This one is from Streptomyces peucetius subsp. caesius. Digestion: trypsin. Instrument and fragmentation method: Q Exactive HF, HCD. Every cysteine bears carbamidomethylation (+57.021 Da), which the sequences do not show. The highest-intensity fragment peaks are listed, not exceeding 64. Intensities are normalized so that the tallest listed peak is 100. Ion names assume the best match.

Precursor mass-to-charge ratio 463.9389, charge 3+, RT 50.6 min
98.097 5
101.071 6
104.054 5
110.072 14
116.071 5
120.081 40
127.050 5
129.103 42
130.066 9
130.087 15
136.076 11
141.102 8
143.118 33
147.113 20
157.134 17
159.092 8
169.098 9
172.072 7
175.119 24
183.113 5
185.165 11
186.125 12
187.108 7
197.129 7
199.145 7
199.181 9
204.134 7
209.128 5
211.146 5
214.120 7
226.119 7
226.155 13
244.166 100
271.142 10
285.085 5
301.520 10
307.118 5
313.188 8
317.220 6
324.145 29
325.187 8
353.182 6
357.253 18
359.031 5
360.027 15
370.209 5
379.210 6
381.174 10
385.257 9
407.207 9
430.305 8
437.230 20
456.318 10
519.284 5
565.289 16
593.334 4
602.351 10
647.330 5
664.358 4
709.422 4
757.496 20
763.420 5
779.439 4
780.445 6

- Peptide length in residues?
  It has 12 residues.

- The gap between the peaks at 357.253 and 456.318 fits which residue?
  The gap equals 99.065 and corresponds to valine (V), which has a residue mass of 99.068.

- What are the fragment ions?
  y2 (244.166), y1-H2O (129.103), b2 (324.145), y1 (147.113), b3 (437.230), y3 (357.253), b4 (565.289), y1-NH3 (130.087), immonium H (110.072), y2-H2O (226.155), int. VGN (271.142), y4 (456.318), int. NVV (313.188), immonium W (159.092), int. HLQ (379.210), immonium Q (101.071), int. VGNV (370.209), b5-NH3 (647.330), b5 (664.358), y7-NH3 (709.422)

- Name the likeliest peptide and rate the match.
  WHLQVGNVVIPK
Match confidence: 0.99